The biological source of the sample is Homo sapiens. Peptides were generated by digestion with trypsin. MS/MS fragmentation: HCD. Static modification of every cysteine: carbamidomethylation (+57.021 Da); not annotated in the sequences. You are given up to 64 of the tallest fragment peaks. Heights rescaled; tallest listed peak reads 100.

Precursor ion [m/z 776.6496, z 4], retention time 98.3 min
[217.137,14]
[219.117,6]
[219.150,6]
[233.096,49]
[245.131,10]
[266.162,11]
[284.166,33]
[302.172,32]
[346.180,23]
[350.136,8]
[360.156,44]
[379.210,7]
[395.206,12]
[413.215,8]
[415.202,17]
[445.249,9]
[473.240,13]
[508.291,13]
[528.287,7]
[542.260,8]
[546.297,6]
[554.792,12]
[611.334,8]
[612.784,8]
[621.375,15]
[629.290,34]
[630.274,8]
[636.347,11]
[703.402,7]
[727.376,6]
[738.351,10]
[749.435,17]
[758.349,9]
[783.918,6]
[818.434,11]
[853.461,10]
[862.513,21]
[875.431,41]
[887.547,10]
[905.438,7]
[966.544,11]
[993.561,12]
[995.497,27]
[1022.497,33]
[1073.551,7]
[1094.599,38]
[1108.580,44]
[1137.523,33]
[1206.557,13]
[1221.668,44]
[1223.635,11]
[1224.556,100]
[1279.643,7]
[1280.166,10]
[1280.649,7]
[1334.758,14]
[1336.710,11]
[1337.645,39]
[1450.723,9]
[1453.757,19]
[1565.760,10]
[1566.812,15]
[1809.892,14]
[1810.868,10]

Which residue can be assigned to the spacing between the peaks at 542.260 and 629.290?
The spacing comes out at 87.030. That corresponds to serine (S), residue mass 87.032.

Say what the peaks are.
- 413.215: y3 +EHK
- 542.260: y4 +E
- 629.290: y5 +S
- 875.431: y7 +VF
- 1022.497: y8 +F
- 1137.523: y9 +D
- 1224.556: y10 +S
- 612.784: y10(2+)
- 1337.645: y11 +I
- 1450.723: y12 +I
- 1565.760: y13 +D
- 1809.892: y15 +PF
- 905.438: y15(2+)
- 1279.643: y22(2+)
- 302.172: b3 +TVT
- 546.297: b5 +MI
- 266.162: y2-18
- 395.206: y3-18
- 758.349: y6-18
- 1206.557: y10-18
- 415.202: b4-18
- 528.287: b5-18
- 818.434: b15-18(2+)
- 217.137: internal-MI-28
- 233.096: internal-TM
- 245.131: internal-MI
- 346.180: internal-TMI
- 350.136: internal-SDF
- 360.156: internal-PFD
- 379.210: internal-HIQ
- 445.249: internal-VTMI
- 473.240: internal-PFDI

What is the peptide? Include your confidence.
{"TVTMILSAVHIQPFDIISDFVFSEEHK": "99%"}

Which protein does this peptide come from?
Lysosome-associated membrane glycoprotein 5 (LAMP5, Q9UJQ1), residues 198 to 224.

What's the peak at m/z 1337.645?
The peak at m/z 1337.645 comes from y11, that is, the last 11 residues (ISDFVFSEEHK), charge 1+.

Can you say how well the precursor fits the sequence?
The mass error is -1.4 ppm, as the calculated m/z is 776.6507.

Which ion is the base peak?
The ion y10 gives the peak at m/z 1224.556; it corresponds to the last 10 residues (SDFVFSEEHK), charge 1+.